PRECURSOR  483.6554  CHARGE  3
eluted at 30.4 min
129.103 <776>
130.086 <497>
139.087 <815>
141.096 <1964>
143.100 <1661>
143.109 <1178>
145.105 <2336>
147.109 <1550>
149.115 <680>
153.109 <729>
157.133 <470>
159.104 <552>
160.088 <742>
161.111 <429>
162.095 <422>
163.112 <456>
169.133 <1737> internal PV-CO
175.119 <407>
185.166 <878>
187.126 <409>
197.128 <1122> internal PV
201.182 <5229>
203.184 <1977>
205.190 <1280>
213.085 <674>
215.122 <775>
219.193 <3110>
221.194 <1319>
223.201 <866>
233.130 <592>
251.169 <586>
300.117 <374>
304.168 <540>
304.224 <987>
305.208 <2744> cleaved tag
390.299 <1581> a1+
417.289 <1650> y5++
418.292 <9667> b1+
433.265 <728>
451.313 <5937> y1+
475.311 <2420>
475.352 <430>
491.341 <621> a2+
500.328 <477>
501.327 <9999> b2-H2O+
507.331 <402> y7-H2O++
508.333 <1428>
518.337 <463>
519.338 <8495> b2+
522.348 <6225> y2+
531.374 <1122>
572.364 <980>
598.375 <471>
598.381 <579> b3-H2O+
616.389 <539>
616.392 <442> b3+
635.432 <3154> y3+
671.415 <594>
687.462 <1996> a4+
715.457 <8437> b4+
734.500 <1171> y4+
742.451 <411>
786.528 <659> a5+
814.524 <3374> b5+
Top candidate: [+304.2054]-LTPVVLAK[+304.2054]
How sure: 99%
Mods: an iTRAQ 8-plex tag on the N-terminus and an iTRAQ 8-plex tag on K8
Molecular formula: C54[13C]14H121N15[15N]2O16
Calculated mass: 1447.9588 Da
Precursor mass error: -9.9 ppm
Backbone bonds with an ion: 7 of 7
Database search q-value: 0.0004
Precursor neutral mass: 1447.944 Da
Residues whose order the peaks leave open: none

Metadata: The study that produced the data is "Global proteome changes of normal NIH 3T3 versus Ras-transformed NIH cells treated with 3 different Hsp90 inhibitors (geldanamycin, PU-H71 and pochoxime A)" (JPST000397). The sample is from Mus musculus. Cell pellets after 24 h inhibitor or DMSO treatment; tryptic digestion, iTRAQ 8-plex labelling, peptide fractionation, LC-MS/MS on TripleTOF 5600, quantification with ProteinPilot. Recorded for this sample: material: cultured fibroblast cells; time: 24 h treatment; medium: DMEM with 10% fetal bovine serum; mixed in run: normal NIH-3T3 and Ras-transformed NIH-3T3 cells treated with vehicle (DMSO), geldanamycin, PU-H71 or pochoxime A. Digestion: trypsin. The experiment used TripleTOF 5600 as its mass spectrometer.